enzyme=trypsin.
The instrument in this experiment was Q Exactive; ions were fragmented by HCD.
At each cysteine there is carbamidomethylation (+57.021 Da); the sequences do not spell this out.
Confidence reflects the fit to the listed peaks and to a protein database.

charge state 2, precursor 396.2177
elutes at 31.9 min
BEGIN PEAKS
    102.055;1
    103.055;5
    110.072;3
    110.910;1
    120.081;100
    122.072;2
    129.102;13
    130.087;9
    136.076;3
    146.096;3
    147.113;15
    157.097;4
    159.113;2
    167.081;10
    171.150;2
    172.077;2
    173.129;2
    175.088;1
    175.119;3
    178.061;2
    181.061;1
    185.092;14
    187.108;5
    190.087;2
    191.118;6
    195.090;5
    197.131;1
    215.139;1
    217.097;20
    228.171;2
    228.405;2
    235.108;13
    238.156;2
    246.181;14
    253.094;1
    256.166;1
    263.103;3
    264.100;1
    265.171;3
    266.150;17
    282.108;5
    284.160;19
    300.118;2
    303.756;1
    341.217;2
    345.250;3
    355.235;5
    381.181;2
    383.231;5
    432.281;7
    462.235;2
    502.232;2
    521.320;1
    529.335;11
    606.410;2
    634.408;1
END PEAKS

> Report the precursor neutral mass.
In daltons, 790.421, from (m/z − 1.00728) × 2.

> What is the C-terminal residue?
Lysine, written K.

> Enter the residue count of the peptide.
A total of 7 residues.

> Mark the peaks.
147.11 (y(1) +K); 246.18 (y(2) +V); 345.25 (y(3) +V); 432.28 (y(4) +S); 529.34 (y(5) +P); 265.17 (y(5)++); 263.10 (b(2) +FD); 129.10 (y(1)-H2O); 130.09 (y(1)-NH3); 228.17 (y(2)-H2O); 256.17 (y(5)-H2O++); 235.11 (a(2)); 157.10 (int PS-CO); 159.11 (int SV-CO); 167.08 (int PS-H2O); 185.09 (int PS); 187.11 (int SV); 266.15 (int PSV-H2O); 282.11 (int DPS-H2O); 284.16 (int PSV); 300.12 (int DPS); 383.23 (int PSVV); 120.08 (immonium F)

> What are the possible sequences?
FDPSVVK 99%

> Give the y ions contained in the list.
y1, y2, y3, y4 and y5.

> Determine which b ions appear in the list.
b2.

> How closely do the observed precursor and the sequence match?
Since the calculated m/z is 396.2185, the error works out to -2.1 ppm.

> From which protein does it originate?
Short/branched chain specific acyl-CoA dehydrogenase, mitochondrial (GH07925p, Q9VVU1), residues 69 to 75.